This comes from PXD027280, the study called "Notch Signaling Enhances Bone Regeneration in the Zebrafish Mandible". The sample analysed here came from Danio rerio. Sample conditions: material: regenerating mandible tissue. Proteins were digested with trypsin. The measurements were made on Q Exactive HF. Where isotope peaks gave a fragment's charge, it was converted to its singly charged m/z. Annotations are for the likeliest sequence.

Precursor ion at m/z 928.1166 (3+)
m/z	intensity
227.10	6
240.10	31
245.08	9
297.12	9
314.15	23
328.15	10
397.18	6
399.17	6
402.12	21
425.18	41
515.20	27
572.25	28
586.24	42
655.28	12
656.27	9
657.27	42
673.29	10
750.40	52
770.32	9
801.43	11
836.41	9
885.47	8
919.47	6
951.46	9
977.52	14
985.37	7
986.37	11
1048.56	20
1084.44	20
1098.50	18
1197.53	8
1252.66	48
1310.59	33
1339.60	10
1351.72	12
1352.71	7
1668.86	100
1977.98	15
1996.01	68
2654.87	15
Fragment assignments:
| m/z | ion |
|---|---|
| 1668.86 | y15 |
| 1996.01 | y18 |
| 750.40 | y6 |
| 1252.66 | y11 |
| 425.18 | b4 |
| 240.10 | b2 |
| 572.25 | b5 |
| 314.15 | internal QGQ |
| 1048.56 | y9 |
| 1977.98 | y18-H2O |
| 977.52 | y8 |
| 1351.72 | y12 |
| 655.28 | b6-H2O |
| 673.29 | b6 |
| 328.15 | internal PET |
| 297.12 | b3 |
| 770.32 | b7-NH3 |
| 656.27 | b6-NH3 |
| 227.10 | internal PE |
| 397.18 | a4 |
Interpretation: [Gln->pyro-Glu]-QQGQFTNPETPGYVGFANLPNQVHR
Match probability: 99%
Alternative assignments: n/a
Modifications: cyclisation to pyroglutamate on the N-terminus
Matched intensity: 62%
Backbone bonds with an ion: 12 of 24
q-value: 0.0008
Protein match: Septin (septin2, F1QQN9)
Position in protein: 9-33
Species: Danio rerio
Observed mass: 2781.328 Da
Residues the ladder does not order: Q1-Q2, P8-T10, P11-Y13, G15-F16, N18-L19, P20-R25